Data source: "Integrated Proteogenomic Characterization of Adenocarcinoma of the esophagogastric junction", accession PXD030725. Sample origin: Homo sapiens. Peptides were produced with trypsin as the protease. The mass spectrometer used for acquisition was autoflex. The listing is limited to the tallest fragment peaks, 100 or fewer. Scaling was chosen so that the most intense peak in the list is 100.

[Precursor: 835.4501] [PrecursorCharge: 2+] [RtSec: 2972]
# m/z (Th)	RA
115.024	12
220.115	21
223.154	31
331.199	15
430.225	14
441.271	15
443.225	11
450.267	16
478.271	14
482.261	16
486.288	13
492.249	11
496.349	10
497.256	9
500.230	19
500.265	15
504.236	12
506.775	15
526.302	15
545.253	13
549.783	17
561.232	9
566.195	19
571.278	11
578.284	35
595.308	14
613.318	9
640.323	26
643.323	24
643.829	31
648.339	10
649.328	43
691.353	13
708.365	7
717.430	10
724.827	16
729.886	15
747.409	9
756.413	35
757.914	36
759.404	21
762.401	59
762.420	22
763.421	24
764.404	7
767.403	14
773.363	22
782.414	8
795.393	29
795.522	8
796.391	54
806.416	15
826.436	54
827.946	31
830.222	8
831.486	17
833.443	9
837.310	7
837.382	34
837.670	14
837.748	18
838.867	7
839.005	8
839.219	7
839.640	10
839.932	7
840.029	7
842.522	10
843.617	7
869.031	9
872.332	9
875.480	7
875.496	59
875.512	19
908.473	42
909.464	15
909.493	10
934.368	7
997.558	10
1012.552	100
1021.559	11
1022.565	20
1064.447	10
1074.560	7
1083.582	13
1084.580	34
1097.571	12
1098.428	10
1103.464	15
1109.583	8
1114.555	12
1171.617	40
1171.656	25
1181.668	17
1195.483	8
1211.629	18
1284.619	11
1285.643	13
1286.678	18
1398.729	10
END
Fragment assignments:
482.26  b5-H2O
500.27  b5
506.78  y9^2+
578.28  y5
640.32  b7-H2O
643.32  y12^2+
643.83  y12^2+ iso1
649.33  y6
691.35  y13-NH3^2+
747.41  y14-H2O^2+
756.41  y14^2+
762.42  y7
767.40  a8
795.39  b8
826.44  prec-H2O^2+
875.50  y8
908.47  b9
1012.55  y9
1021.56  b10
1083.58  y10
1285.64  y12
1398.73  y13
Sequence: SALLDSAHLLASSTQR, 99%
Calculated monoisotopic mass: 1668.8795 Da
Bonds covered: 10 of 15
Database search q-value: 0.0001
Species: Homo sapiens